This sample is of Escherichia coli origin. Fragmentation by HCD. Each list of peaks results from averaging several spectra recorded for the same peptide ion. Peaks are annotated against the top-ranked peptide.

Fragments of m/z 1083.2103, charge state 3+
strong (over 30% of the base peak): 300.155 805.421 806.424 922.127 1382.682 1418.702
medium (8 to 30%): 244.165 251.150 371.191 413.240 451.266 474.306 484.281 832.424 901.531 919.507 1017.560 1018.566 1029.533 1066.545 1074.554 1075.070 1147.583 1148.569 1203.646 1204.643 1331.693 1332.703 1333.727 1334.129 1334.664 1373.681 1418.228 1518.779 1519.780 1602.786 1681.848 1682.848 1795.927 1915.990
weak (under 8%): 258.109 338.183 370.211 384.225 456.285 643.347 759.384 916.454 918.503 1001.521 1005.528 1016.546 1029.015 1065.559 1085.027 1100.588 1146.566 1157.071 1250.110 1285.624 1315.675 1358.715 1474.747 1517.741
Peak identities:
- 474.306: y4
- 901.531: y8
- 451.266: y8++
- 1016.546: y9 +D
- 1157.071: y22++
- 1250.110: y23++ +W
- 1285.624: y24++ +A
- 1334.129: y25++ +P
- 1382.682: y26++ +P
- 1418.228: y27++ +A
- 1474.747: y28++ +L
- 300.155: b3 +DAL
- 413.240: b4 +L
- 484.281: b5 +A
- 456.285: y4-H2O
- 1148.569: y22-NH3++
- 1373.681: y26-H2O++
- 1017.560: y9 isotope
- 1018.566: y9 2nd isotope
ID: DALLAPPAWQEGGSMAHLLGTDDVGRDVLSR
Est. probability: 90%
PTMs: none
Backbone bonds with an ion: 10 of 30
Protein match: Dipeptide transport system permease protein DppC (dppC, P0AEG1)
Position in protein: 63-93
Protein's organism: Escherichia coli